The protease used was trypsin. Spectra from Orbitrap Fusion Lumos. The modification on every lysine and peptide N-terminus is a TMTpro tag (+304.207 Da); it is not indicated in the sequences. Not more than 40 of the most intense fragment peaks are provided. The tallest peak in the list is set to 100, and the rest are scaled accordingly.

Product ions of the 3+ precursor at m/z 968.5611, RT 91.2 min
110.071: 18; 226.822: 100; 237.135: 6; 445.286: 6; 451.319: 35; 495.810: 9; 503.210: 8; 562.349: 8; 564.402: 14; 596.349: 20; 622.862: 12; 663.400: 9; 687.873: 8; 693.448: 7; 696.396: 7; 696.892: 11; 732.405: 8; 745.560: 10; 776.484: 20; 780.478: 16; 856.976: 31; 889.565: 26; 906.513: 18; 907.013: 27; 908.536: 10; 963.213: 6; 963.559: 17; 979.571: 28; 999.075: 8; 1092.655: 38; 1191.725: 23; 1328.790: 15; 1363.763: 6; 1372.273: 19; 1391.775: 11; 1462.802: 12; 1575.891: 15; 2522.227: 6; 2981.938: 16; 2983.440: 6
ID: SGLTLLTNSAEAIHVLAQSEIK (99%)
Modified residues: only the fixed ones | Chemical formula: C116[13C]14H221N29[15N]4O40 | Calculated mass: 2902.6625 Da | Mass error: -0.3 ppm | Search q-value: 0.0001 | Precursor neutral mass: 2902.661 Da | Residues the ladder does not order: S1-L3, T7-E11
Peak identities:
y1 +K	451.319
y2 +I	564.402
y3 +E	693.448
y4 +S	780.478
y5 +Q	908.536
y6 +A	979.571
y7 +L	1092.655
y8 +V	1191.725
y9 +H	1328.790
b3 +SGL	562.349
b4 +T	663.400
b5 +L	776.484
b6 +L	889.565
b11	1391.775
b12 +A	1462.802
b13 +I	1575.891
b14^2 +H	856.976
b15^2 +V	906.513
int. HV	237.135
Imm-H	110.071
b15^2 M+1	907.013